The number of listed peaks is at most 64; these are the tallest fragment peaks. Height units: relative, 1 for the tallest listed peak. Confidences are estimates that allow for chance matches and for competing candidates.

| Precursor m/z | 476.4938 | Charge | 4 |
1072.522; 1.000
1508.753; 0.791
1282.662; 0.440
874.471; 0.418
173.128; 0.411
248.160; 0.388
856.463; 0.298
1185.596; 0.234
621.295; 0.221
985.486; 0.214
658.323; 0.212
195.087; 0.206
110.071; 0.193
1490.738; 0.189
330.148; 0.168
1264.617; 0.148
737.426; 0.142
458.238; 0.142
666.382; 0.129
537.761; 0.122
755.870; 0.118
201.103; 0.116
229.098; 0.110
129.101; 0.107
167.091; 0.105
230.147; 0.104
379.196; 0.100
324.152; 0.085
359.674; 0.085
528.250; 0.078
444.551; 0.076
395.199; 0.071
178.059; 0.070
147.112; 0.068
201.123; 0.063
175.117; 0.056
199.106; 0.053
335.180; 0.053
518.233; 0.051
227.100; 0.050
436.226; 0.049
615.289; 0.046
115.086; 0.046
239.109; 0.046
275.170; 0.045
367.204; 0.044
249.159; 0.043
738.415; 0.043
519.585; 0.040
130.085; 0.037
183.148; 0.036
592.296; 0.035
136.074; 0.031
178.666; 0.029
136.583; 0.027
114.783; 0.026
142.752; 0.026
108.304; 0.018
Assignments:
175.12 → y1
658.32 → y6
436.23 → y8++
985.49 → y9
1072.52 → y10
1185.60 → y11
1282.66 → y12
1508.75 → y14
201.12 → b2
395.20 → b4
621.30 → b6
359.67 → b7++
528.25 → y10-NH3++
1490.74 → y14-H2O
755.87 → b15-NH3++
173.13 → a2
230.15 → a3
367.20 → a4
167.09 → internal GH-CO
195.09 → internal GH
199.11 → internal PE-CO
227.10 → internal PE
324.15 → internal PEP
110.07 → imm(H)
Assignment: SLGHPEPLSNGRPQGNSR
Certainty: 99%
PTMs: none
Chemical formula: C78H127N29O27
Calculated mass: 1901.9456 Da
Error: +0.2 ppm
Explained intensity: 61%
Bonds covered: 9 of 17
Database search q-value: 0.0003
Order taken from the database: S1-L2, G3-H4, P5-E6, G11-R12, P13-S17

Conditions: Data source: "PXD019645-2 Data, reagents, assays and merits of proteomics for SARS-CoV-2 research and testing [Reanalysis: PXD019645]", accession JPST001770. Protein cleavage by trypsin. The peptides were measured on Orbitrap Fusion Lumos.